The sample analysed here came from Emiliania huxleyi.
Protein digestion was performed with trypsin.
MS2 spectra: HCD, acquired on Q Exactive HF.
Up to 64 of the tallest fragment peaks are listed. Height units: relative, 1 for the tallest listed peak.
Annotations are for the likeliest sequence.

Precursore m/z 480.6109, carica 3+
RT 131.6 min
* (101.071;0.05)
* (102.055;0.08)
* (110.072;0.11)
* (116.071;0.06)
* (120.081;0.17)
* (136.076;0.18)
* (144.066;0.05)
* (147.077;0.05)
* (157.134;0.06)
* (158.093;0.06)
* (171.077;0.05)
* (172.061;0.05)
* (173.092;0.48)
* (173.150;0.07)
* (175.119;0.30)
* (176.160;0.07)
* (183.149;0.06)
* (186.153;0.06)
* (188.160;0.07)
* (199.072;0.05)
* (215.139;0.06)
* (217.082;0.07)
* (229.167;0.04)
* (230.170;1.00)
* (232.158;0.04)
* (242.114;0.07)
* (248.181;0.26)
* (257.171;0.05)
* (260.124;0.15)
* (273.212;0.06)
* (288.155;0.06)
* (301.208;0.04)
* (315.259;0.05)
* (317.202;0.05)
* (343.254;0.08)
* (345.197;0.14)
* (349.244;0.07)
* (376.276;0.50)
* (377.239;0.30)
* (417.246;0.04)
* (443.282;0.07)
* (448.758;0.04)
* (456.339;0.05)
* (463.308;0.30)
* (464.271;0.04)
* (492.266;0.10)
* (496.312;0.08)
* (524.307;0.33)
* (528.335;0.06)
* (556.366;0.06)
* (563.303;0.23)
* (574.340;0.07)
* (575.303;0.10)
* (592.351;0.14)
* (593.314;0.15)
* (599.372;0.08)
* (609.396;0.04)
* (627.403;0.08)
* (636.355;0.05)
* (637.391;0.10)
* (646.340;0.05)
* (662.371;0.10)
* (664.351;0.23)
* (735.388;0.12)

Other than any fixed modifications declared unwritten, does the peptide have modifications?
Yes, this peptide carries a TMT 6/10/11-plex tag on the N-terminus and a TMT 6/10/11-plex tag on K9.

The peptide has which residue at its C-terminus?
It is lysine (K).

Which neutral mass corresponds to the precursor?
Multiplying (m/z − 1.00728) by 3 gives a neutral mass of 1438.811 Da.

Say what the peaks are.
y1 +K[+229.1629] at 376.276, y2 +S at 463.308, y2(2+) at 232.158, y3 +E at 592.351, b1 +[+229.1629]-D at 345.197, b2 +F at 492.266, b3 +T at 593.314, b4 +A at 664.351, b5 +A at 735.388, y3-H2O at 574.340, b3-H2O at 575.303, b4-H2O at 646.340, a1 at 317.202, a2 at 464.271, a4 at 636.355, E immonium at 102.055, F immonium at 120.081, tag ion at 230.170

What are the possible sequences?
[+229.1629]-DFTAAIESK[+229.1629]
Estimated confidence: confident, 99%

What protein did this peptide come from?
Prohibitin (EMIHUDRAFT_63063, R1FPT0), residues 169 to 177.

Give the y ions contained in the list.
y1, y2 and y3.